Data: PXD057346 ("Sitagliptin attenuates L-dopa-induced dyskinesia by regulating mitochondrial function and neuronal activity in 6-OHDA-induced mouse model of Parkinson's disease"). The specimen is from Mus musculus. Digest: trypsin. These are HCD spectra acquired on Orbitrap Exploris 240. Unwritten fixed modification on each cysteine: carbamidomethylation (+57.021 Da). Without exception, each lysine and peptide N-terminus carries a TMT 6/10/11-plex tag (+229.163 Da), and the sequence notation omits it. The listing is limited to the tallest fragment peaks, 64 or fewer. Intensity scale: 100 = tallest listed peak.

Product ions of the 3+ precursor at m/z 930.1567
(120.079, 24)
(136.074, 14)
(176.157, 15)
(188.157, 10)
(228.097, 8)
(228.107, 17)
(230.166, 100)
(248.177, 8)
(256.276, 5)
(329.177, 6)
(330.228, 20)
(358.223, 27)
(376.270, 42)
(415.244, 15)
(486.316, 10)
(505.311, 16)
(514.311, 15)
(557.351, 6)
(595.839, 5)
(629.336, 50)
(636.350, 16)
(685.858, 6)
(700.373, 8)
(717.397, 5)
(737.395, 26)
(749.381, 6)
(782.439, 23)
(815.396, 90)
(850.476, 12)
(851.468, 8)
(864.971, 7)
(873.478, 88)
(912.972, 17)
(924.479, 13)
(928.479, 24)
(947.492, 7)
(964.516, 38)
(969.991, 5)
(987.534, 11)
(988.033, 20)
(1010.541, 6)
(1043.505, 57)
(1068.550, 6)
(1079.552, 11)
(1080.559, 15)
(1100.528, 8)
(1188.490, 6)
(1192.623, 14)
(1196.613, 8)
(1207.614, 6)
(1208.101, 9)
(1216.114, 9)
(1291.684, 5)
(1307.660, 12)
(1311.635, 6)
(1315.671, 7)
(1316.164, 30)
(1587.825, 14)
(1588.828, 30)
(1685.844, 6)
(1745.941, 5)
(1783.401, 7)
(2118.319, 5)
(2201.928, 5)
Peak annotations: [(376.270, "y1"), (505.311, "y2"), (636.350, "y3"), (737.395, "y4"), (850.476, "y5"), (964.516, "y6"), (1079.552, "y7"), (1192.623, "y8"), (1291.684, "y9"), (1745.941, "y13"), (873.478, "y13(2+)"), (987.534, "y15(2+)"), (1080.559, "y17(2+)"), (1216.114, "y20(2+)"), (358.223, "b1"), (415.244, "b2"), (514.311, "b3"), (629.336, "b4"), (700.373, "b5"), (815.396, "b6"), (928.479, "b7"), (1043.505, "b8"), (1100.528, "b9"), (749.381, "b12(2+)"), (912.972, "b15(2+)"), (969.991, "b16(2+)"), (947.492, "y6-17"), (864.971, "y13-17(2+)"), (1207.614, "y20-17(2+)"), (1068.550, "b18-17(2+)"), (330.228, "a1"), (486.316, "a3"), (924.479, "precursor-17(3+)"), (329.177, "internal NLT"), (230.166, "cleaved tag"), (988.033, "y15(2+)+i")]
Peptide: QGVDADIN(deam)GLRQVLDNLTMEK
Probability correct: 0.99
Modified residues: deamidation on N8; Monoisotopic mass: 2787.4842 Da; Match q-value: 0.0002; Source protein: Keratin, type I cytoskeletal 9 (KRT9, P35527); Organism: Homo sapiens; Observed mass: 2787.448 Da; Residues the ladder does not order: L10-Q12